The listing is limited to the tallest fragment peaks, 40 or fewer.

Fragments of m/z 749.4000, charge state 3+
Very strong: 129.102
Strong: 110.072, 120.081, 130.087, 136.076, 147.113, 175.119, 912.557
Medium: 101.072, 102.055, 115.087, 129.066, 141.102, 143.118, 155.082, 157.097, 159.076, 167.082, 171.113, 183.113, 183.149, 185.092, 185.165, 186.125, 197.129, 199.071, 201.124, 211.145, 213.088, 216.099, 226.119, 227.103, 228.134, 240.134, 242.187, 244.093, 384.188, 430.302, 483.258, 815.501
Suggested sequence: LKQLM(ox)EQDASSSPSAQVIGLK
Certainty: strong, 90%
Modifications: oxidation on M5
Formula: C95H164N26O34S
Mass error: +7.0 ppm
Share of listed intensity explained: 41%
Cleavages seen: 5 of 20
Organism: Homo sapiens
Explained peaks:
- y1-H2O, 129.102
- y1, 147.113
- y9, 912.557
- y1-NH3, 130.087
- Imm-Q, 101.072
- y8, 815.501
- Imm-E, 102.055
- y4, 430.302
- b2, 242.187

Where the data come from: The origin of the sample is Homo sapiens. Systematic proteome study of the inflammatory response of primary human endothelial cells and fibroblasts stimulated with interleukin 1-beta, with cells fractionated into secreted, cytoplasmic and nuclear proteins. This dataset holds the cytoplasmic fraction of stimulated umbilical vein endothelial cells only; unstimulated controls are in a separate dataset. The sample: strain: HUVEC (primary human umbilical vein endothelial cells); material: endothelial cells; treatment: interleukin 1-beta; extract: cytoplasmic fraction; method: Q Exactive, data-dependent acquisition, label-free. Enzyme used for proteolysis: trypsin. The method of fragmentation was HCD.